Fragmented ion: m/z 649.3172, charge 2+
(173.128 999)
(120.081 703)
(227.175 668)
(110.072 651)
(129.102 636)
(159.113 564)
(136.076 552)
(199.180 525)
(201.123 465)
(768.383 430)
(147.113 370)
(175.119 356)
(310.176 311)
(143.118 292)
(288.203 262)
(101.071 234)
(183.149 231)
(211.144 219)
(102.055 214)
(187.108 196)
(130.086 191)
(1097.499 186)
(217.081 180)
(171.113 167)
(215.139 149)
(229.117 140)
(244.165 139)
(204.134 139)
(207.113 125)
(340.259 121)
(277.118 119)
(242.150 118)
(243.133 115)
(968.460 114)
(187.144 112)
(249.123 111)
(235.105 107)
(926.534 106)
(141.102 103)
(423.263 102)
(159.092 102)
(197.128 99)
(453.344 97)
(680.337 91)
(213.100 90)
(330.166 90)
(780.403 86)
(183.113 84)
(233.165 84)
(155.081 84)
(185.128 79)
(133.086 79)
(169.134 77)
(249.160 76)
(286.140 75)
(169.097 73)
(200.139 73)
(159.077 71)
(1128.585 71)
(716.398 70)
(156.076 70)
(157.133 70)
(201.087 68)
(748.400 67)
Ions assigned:
175.119  y1
768.383  y5
968.460  y7
1097.499  y8
201.123  b2
330.166  b3
183.113  b2-H2O
173.128  a2
102.055  Imm-E
120.081  Imm-F
136.076  Imm-Y
159.092  Imm-W
First choice: SIEAEPWYFR
Match confidence: 0.90
Modifications: none | Chemical formula: C62H84N14O17 | Precursor mass error: +4.6 ppm | Share of listed intensity explained: 32% | Backbone bonds with an ion: 4 of 9 | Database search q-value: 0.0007 | From protein: Tyrosine-protein kinase Src42A (Src42A, Q9V9J3) | Residues: 124-133 | Order not fixed by the main ion series: S1-I2, A4-E5, P6-F9

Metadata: Taxonomy: Drosophila melanogaster. The digesting enzyme was trypsin. Fragmentation: HCD; instrument: Q Exactive.